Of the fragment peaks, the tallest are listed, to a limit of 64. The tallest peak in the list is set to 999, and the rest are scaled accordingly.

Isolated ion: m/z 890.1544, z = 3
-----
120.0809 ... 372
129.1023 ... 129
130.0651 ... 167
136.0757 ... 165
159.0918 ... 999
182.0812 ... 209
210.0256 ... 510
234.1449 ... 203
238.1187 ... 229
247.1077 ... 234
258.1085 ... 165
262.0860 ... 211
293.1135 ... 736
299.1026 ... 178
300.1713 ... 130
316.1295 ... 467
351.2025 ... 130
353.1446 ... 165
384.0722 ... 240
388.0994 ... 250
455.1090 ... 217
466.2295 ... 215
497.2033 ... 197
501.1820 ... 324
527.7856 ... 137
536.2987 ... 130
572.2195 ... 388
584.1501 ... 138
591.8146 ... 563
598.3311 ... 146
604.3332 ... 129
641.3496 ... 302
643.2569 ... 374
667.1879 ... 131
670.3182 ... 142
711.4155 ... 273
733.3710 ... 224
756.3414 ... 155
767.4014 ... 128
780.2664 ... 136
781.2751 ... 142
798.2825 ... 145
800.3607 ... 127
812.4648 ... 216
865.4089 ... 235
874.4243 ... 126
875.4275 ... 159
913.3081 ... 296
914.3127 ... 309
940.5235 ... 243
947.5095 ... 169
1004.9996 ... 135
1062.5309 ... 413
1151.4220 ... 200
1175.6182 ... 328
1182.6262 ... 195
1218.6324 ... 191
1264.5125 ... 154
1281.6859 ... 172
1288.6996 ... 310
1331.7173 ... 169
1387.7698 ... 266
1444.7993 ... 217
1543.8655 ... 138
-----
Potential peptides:
- RALQELTQNQVVLLDTLEQEISK | 99%
PTMs: none; Calculated monoisotopic mass: 2667.4443 Da; Mass error: -1.1 ppm; Bonds covered: 14 of 22; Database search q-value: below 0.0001; Organism: Mus musculus
Fragment matches: 129.1023 -> y1-H2O, 234.1449 -> y2, 527.7856 -> b9(2+), 591.8146 -> b10(2+), 598.3311 -> b5, 604.3332 -> y5, 641.3496 -> b11(2+), 711.4155 -> b6, 733.3710 -> y6, 812.4648 -> b7, 940.5235 -> b8, 947.5095 -> y8, 1062.5309 -> y9, 1175.6182 -> y10, 1182.6262 -> b10, 1281.6859 -> b11, 1288.6996 -> y11, 1387.7698 -> y12

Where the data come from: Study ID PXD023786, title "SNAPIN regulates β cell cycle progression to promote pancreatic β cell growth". The sample comes from Mus musculus. Sample conditions: strain: Min6; material: pancreatic beta cell line cells; treatment: anti-Flag pull-down; extract: Flag immunoprecipitation eluate. Proteins were digested with trypsin. Which instrument and fragmentation? Orbitrap Fusion Lumos and HCD.